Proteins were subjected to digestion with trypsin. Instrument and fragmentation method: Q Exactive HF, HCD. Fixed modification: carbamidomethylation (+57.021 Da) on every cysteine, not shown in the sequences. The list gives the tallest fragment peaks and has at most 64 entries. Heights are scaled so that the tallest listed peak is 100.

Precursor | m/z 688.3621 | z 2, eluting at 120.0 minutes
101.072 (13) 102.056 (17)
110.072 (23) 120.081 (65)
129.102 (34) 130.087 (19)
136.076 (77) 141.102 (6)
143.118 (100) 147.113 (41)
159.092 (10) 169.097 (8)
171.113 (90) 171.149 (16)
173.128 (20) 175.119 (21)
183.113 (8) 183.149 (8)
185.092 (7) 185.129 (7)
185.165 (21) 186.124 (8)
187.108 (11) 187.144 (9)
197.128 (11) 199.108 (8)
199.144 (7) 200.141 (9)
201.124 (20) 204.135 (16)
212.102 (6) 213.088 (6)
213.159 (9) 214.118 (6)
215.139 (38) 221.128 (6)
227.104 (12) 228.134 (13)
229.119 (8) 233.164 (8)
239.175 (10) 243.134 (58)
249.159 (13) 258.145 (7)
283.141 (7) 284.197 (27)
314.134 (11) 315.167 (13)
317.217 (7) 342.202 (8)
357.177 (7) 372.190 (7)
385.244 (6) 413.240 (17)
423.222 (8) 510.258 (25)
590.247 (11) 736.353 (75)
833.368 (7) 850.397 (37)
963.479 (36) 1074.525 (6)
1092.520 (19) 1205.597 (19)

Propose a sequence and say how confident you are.
- AVLEINPESFEK, probability 99%

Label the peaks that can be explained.
102.06 is imm E; 120.08 is imm F; 129.10 is y(1)-H2O; 130.09 is y(1)-NH3; 143.12 is a(2); 147.11 is y(1); 171.11 is b(2); 185.17 is internal VL-CO; 199.11 is internal PE-CO; 200.14 is internal IN-CO; 212.10 is internal NP; 213.16 is internal VL; 215.14 is internal LE-CO; 227.10 is internal PE; 228.13 is internal IN; 243.13 is internal LE; 258.15 is y(2)-H2O; 284.20 is b(3); 314.13 is internal PES; 342.20 is internal VLE; 357.18 is internal EIN; 385.24 is a(4); 413.24 is b(4); 423.22 is y(3); 510.26 is y(4); 590.25 is internal PESFE; 736.35 is y(6); 833.37 is y(7)-NH3; 850.40 is y(7); 963.48 is y(8); 1092.52 is y(9); 1205.60 is y(10)

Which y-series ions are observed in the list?
y1, y3, y4, y6, y7, y8, y9 and y10.

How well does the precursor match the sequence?
The m/z calculates to 688.3588, so the error is +4.8 ppm.

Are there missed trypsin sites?
No.

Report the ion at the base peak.
m/z 143.118: a(2), the first 2 residues (AV), charge 1+, minus CO.